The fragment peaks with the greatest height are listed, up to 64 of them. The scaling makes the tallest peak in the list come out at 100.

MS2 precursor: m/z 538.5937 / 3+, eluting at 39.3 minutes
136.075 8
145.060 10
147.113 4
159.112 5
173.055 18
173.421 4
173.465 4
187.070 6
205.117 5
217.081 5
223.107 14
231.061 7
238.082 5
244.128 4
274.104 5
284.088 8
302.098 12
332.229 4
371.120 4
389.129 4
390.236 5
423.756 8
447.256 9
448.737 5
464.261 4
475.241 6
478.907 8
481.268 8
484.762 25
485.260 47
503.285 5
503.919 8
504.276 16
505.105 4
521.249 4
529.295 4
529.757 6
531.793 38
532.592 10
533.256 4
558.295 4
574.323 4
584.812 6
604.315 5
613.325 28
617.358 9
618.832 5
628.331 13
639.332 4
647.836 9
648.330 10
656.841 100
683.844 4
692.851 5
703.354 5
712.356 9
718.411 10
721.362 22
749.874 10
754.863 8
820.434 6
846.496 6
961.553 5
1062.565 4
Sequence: DGESYTDKTINGK[+58.0055]K
How sure: tentative
Could also be: DGESYTDKTINGKK[+58.0055] (speculative)
Positional isomers that this scan does not fully resolve.
Precursor neutral mass: 1612.759 Da
Assignments for the first candidate: 136.075 Imm-Y | 145.060 a2 | 147.113 y1 | 173.055 b2 | 187.070 int GE | 217.081 int ES | 244.128 y4-NH3^2+ | 274.104 a3 | 284.088 b3-H2O | 302.098 b3 | 371.120 b4-H2O | 389.129 b4 | 390.236 y3 | 423.756 y7^2+ | 481.268 y8^2+ | 504.276 y4 | 531.793 y9^2+ | 532.592 parent-H2O^3+ | 604.315 y10-H2O^2+ | 613.325 y10^2+ | 617.358 y5 | 647.836 y11-H2O^2+ | 648.330 y11-NH3^2+ | 656.841 y11^2+ | 712.356 y12-H2O^2+ | 718.411 y6 | 721.362 y12^2+ | 749.874 y13^2+ | 846.496 y7 | 1062.565 y9

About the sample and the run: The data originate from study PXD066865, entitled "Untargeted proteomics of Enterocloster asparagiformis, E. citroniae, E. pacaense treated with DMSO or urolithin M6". Sample details: material: cell lysate; treatment: vehicle (DMSO); time: 4 h. The peptides result from digestion with trypsin. Instrument for these spectra: Orbitrap Fusion.